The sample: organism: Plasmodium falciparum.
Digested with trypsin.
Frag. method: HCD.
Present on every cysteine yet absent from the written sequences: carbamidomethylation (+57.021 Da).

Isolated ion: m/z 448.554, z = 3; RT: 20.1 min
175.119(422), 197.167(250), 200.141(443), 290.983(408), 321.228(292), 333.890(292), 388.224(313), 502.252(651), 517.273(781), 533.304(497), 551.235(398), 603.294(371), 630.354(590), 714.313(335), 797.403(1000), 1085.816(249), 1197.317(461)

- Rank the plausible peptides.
  NAHNNYLENVR, probability 99%

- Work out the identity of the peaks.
  y1 (175.12), y3 (388.22), y8-H2O²⁺ (502.25), y4 (517.27), b5 (551.24), y5 (630.35)

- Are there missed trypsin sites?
  There are none.

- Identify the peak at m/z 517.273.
  The peak at m/z 517.273 is the ion y4, which here means the last 4 residues (ENVR), charge 1+.